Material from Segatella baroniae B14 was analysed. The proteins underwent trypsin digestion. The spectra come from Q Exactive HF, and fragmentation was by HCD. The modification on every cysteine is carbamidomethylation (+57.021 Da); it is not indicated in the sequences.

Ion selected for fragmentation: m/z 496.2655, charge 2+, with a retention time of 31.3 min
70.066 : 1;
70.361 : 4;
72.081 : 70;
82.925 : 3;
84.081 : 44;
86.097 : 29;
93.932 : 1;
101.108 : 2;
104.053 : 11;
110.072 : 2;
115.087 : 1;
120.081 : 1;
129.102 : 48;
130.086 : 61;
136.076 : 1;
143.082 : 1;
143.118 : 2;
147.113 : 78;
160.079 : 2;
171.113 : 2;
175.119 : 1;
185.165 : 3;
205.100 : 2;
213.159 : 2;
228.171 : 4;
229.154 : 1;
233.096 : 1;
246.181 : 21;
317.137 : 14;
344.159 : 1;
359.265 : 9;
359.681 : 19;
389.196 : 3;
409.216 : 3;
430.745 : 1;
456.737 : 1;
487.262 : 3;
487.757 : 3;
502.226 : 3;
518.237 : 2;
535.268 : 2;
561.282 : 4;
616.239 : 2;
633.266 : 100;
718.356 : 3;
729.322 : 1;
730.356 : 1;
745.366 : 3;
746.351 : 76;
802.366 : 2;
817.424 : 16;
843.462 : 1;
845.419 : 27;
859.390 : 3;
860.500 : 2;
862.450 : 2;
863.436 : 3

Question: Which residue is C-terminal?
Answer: K = lysine.

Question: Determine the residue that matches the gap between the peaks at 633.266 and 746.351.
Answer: Gap: 113.085 | Match: leucine or isoleucine (L/I) | Residue mass: 113.084

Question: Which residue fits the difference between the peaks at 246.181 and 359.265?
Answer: The separation is 113.084, consistent with leucine or isoleucine (L/I) at residue mass 113.084.

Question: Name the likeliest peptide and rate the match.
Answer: MTREDIVK
Match probability: 99%

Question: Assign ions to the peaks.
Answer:
72.081: Imm-V
84.081: Imm-K-NH3
86.097: Imm-L/I
101.108: Imm-K
104.053: Imm-M
129.102: y1-H2O
130.086: y1-NH3
147.113: y1
185.165: internal-IV-CO
205.100: a2
213.159: internal-IV
228.171: y2-H2O
229.154: y2-NH3
233.096: b2
246.181: y2
317.137: b5^2+
359.265: y3
389.196: b3
430.745: y7^2+
487.262: precursor-H2O^2+
487.757: precursor-NH3^2+
502.226: internal-TRED
518.237: b4
616.239: b5-NH3
633.266: b5
718.356: a6
729.322: b6-NH3
746.351: b6
817.424: a7
843.462: y7-NH3
845.419: b7

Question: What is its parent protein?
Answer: Acyl carrier protein (acpP, D8DVZ7), residues 1 to 8.

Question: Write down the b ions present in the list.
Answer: b2, b3, b4, b5, b6 and b7.

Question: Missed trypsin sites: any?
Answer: No cut occurred after R3, so the count is 1.

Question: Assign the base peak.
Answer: m/z 633.266 is assigned as b5, that is, the first 5 residues (MTRED), charge 1+.